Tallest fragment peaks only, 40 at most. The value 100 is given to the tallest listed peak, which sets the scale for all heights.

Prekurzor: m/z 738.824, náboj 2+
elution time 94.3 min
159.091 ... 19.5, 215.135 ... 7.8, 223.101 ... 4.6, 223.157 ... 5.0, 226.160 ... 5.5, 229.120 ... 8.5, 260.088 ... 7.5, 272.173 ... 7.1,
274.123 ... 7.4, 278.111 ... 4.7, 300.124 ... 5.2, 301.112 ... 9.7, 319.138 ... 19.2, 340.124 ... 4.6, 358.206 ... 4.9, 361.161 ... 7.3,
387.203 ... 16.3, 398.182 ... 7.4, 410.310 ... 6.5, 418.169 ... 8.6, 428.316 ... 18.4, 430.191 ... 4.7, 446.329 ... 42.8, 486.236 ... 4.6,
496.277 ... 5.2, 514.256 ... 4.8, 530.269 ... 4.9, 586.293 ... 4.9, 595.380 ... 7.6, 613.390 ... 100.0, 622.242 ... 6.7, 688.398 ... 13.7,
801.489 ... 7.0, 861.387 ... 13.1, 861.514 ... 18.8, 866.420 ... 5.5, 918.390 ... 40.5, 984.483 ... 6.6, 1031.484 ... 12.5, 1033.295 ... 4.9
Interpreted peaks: 319.138: y2; 861.387: y7; 918.390: y8; 1031.484: y9; 260.088: b3; 159.091: immonium W
Candidate: GSDWLGDQDAIHY - high
Modified residues: none
Monoisotopic mass: 1475.6317 Da
Intensity explained: 23%
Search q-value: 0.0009
Source protein: Succinate dehydrogenase [ubiquinone] flavoprotein subunit, mitochondrial (Sdha, Q8K2B3)
Protein's organism: Mus musculus
Precursor neutral mass: 1475.633 Da
Residues the ladder does not order: G1-D3, D7-I11, H12-Y13

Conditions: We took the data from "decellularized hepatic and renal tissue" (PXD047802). Sample species: Mus musculus. Digested with trypsin. The mass spectrometer used for acquisition was impact II.